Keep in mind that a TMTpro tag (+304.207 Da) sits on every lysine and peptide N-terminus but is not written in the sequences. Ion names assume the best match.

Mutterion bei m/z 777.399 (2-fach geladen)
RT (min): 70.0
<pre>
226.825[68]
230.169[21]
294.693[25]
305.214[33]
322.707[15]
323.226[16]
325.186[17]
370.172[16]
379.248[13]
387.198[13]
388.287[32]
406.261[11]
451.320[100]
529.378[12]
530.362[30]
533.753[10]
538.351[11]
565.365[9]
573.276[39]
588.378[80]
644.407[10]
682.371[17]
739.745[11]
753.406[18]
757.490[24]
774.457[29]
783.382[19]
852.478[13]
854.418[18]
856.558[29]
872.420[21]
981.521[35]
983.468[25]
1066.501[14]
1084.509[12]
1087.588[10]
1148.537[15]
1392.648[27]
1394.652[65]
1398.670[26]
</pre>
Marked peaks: 305.214 -> tag ion | 370.172 -> y3-17 | 387.198 -> y3 | 406.261 -> b1 | 573.276 -> y4 | 682.371 -> b3 | 753.406 -> b4 | 783.382 -> y6-18 | 852.478 -> b5 | 854.418 -> y7-18 | 872.420 -> y7 | 981.521 -> b6 | 1148.537 -> y9
Plausible peptides: {"TFEAVEWPDR": 0.99}
PTMs: only the fixed ones
Monoisotopic mass: 1552.7846 Da
Share of listed intensity explained: 27%
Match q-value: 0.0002
Protein match: Uncharacterized protein (Bd1160, Q6MNS7)
Species: Bdellovibrio bacteriovorus
Precursor neutral mass: 1552.783 Da

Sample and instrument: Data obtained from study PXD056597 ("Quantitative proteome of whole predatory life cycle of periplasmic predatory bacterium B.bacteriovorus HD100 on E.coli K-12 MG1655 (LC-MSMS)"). Taxon: Bdellovibrio bacteriovorus HD100. The sample: strain: HD100 and K-12 MG1655; material: cell pellet; genotype: wild type; medium: Ca/HEPES buffer. The protease used was trypsin. The data come from Orbitrap Fusion Lumos.